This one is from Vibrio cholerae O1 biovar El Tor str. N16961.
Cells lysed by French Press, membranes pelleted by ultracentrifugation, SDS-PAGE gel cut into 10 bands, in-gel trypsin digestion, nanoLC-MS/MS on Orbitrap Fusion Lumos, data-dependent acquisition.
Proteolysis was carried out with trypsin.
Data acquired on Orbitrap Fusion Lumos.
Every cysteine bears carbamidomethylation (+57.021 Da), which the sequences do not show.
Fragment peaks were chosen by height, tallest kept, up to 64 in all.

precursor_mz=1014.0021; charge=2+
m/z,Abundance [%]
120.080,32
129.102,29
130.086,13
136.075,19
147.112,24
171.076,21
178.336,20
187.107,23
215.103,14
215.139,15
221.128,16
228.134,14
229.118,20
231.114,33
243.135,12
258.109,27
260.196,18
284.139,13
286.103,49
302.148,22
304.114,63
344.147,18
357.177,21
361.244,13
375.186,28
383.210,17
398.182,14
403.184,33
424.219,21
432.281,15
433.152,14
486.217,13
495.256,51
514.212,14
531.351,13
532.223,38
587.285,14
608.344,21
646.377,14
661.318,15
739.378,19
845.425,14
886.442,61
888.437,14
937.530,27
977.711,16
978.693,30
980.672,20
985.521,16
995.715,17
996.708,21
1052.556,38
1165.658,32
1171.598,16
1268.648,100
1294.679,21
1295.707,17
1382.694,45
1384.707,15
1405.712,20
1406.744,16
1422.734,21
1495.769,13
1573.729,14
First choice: STDVEINPWVFMIAGGYK
ID confidence: 99%
Close rivals: none found
PTMs: none
Calculated mass: 2025.9870 Da
Precursor error: +1.3 ppm
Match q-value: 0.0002
Organism: Vibrio cholerae
Measured neutral mass: 2025.990 Da
Order not shown by the fragments: S1-D3, G15-Y17
Assignments: 120.080: imm. F; 129.102: y1-18; 130.086: y1-17; 136.075: imm. Y; 147.112: y1; 171.076: b2-18; 187.107: internal-DV-28; 215.103: internal-DV; 215.139: internal-EI-28; 228.134: internal-IN; 229.118: internal-VE; 243.135: internal-EI; 284.139: internal-PW; 286.103: b3-18; 304.114: b3; 344.147: internal-DVE; 357.177: internal-EIN; 375.186: a4; 383.210: internal-PWV; 398.182: internal-NPW; 403.184: b4; 424.219: y4; 495.256: y5; 514.212: b5-18; 532.223: b5; 608.344: y6; 661.318: internal-PWVFM; 739.378: y7; 886.442: y8; 985.521: y9; 1171.598: y10; 1268.648: y11; 1382.694: y12; 1495.769: y13
Likely co-fragmented peptide: FTAEGVQEIDYKDVATLK (2+, m/z 1014.02): 260.196: y2; 361.244: y3; 432.281: y4; 531.351: y5; 646.377: y6; 937.530: y8; 1052.556: y9